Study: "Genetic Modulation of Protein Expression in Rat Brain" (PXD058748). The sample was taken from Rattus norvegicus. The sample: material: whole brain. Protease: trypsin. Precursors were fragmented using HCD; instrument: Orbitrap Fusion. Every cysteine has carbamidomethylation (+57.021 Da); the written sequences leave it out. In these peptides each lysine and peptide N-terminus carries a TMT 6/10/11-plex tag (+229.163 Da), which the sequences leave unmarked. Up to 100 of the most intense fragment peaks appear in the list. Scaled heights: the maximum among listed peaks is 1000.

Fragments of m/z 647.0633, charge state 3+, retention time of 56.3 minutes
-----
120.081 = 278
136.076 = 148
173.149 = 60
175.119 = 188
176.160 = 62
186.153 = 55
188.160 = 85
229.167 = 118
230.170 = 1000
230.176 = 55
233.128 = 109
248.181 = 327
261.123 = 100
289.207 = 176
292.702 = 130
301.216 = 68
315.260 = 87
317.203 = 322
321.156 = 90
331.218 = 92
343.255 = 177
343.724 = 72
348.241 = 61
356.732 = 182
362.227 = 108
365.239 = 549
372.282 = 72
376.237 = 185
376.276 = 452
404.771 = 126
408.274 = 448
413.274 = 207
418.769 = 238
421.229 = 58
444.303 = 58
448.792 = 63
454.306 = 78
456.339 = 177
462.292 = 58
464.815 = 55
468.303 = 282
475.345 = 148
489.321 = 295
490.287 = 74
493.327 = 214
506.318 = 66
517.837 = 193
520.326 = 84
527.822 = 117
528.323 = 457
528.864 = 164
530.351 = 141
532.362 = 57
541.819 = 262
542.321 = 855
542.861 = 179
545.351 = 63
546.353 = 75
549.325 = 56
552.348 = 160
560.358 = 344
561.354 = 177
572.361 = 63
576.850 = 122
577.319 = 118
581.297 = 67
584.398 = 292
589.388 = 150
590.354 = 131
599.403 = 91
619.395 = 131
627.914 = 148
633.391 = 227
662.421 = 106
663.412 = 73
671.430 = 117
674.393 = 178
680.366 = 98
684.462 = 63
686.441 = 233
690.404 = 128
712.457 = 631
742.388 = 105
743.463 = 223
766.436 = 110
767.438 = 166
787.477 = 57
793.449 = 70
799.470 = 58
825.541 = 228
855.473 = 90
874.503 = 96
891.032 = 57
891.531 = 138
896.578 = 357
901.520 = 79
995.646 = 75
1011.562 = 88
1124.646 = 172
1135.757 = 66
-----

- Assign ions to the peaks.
  230.17 cleaved tag, 408.27 b3++, 120.08 immonium F, 493.33 b5++, 175.12 y1, 542.86 b6++, 343.26 b1, 1124.65 y10, 136.08 immonium Y, 627.91 b8++, 619.40 b8-NH3++, 671.43 b9++, 662.42 b9-H2O++, 742.39 y6, 599.40 b7++, 855.47 y7, 321.16 y2-NH3, 1011.56 y9, 315.26 a1, 464.82 b4++

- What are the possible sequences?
  LKDLGVLGSFIYR, almost certain, 99%

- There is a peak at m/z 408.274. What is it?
  Peak m/z 408.274 -> b3++: the first 3 residues (LKD), charge 2+.